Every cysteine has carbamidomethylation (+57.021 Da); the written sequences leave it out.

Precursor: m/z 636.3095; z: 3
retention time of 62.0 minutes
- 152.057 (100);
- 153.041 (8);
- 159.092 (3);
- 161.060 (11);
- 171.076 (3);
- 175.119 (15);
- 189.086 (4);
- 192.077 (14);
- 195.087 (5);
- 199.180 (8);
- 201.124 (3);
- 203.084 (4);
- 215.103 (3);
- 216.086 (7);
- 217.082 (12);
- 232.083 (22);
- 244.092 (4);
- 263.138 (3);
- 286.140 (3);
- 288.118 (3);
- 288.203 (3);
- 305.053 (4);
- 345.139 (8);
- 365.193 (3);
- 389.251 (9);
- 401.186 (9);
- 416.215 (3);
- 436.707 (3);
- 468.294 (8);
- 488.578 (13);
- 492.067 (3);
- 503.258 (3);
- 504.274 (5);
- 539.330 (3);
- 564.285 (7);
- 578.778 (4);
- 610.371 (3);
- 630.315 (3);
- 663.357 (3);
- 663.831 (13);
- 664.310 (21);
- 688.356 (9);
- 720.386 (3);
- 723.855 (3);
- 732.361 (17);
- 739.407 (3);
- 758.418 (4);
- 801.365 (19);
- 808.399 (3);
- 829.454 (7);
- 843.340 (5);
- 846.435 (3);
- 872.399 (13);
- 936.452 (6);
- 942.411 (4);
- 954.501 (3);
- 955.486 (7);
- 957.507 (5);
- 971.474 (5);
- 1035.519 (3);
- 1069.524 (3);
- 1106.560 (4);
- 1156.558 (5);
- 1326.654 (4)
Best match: TDAGVHGLGQVAHCDLTR
Assignment confidence: 99%
Alternatives: -
PTMs: only the fixed ones; Molecular formula: C78H127N27O27S; Share of listed intensity explained: 40%; Cleavages seen: 14 of 17; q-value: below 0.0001; Protein match: tRNA pseudouridine synthase A (truA, Q5LNR0); Position in protein: 51-68; Taxon: Ruegeria pomeroyi; Neutral mass: 1905.907 Da; Residues whose order the peaks leave open: T1-D2, G7-L8, L16-T17
Annotated peaks: 175.119 y1; 189.086 a2; 217.082 b2; 244.092 DAG internal; 288.118 b3; 345.139 b4; 365.193 AGVH internal; 389.251 y3; 401.186 y6^2; 436.707 y7^2; 504.274 y4; 564.285 y16^3; 578.778 y10^2; 630.315 precursor-H2O^3; 663.831 y12^2; 664.310 y5; 723.855 y13-NH3^2; 732.361 y13^2; 801.365 y6; 808.399 b9; 872.399 y7; 936.452 b10; 971.474 y8; 1035.519 b11; 1106.560 b12; 1156.558 y10; 1326.654 y12
Probable co-eluting peptide: IICNRPDAEVPPSHQAAAIGEAAR, 4+, precursor 636.57. Ions: 503.258 y5; 758.418 y8; 829.454 y9; 957.507 y10

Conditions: The study covers Alteromonas macleodii and Ruegeria pomeroyi DSS-3. Experimental condition: strain: DSS-3; material: cells; medium: glucose + acetate. Protease for the digest: trypsin. The peptides were measured on Orbitrap Fusion.